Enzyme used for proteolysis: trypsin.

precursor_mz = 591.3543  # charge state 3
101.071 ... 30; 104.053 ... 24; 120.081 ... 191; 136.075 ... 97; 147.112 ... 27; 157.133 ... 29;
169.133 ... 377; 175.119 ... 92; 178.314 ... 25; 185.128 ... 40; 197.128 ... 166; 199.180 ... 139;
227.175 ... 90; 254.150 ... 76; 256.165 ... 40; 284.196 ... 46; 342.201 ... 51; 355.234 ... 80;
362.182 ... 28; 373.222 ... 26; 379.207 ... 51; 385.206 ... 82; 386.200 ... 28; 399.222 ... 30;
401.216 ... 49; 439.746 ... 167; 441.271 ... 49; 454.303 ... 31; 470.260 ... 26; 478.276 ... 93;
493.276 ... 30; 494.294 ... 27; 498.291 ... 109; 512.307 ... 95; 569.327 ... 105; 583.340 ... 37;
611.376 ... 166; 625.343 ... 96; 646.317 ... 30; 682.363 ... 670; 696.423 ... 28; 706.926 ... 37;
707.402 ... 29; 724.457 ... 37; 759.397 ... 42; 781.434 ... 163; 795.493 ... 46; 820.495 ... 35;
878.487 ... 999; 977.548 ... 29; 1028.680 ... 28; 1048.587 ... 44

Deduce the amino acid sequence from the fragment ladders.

Precursor neutral mass is 1771.041 Da (m/z 591.3543, charge state 3+).

y ladder, starting at 19.018 for water plus a proton, read from the C-terminus:
y1 175.119: +156.101 = R
y3 379.207: +204.088 = possibly F + G
y4 478.276: +99.069 = V
y5 625.343: +147.067 = F
y6 682.363: +57.020 = G
y7 781.434: +99.071 = V
y8 878.487: +97.053 = P
y9 977.548: +99.061 = V
y10 1048.587: +71.039 = A
From the last y ion up to MH+: 723.46 = a stretch of undetermined residues

b series read N-terminus first; origin at a proton (1.007):
b2 227.175: +226.168 = maybe L/I + L/I
b3 342.201: +115.026 = D
b4 441.271: +99.070 = V
b6 611.376: +170.105 = possibly A + V, or G + L/I
b7 724.457: +113.081 = L/I
b8 795.493: +71.036 = A

Reading, N- to C-terminus: (226.168 Da)DV(170.105 Da)LAVPVGFV(204.088 Da)R (unresolved stretches are given as masses). L stands for leucine or isoleucine, which have the same mass.

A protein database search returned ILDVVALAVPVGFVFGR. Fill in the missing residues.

226.168: IL, 226.168 by calculation
170.105: VA, 170.106 by calculation
204.088: FG, 204.090 by calculation
The peptide's calculated mass is 1771.040 Da.

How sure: high
Peak labels: y1 175.119; y3 379.207; y4 478.276; y5 625.343; y6 682.363; y7 781.434; y8 878.487; y8^2 439.746; y9 977.548; y10 1048.587; b2 227.175; b3 342.201; b4 441.271; b6 611.376; b7 724.457; b8 795.493; y3-17 362.182; a2 199.180; internal AL-28 157.133; internal VP-28 169.133; internal AL 185.128; internal VP 197.128; internal PVG 254.150; internal ALA 256.165; internal VAL 284.196; internal VALA 355.234; internal DVVA 385.206; internal PVGF 401.216; imm(F) 120.081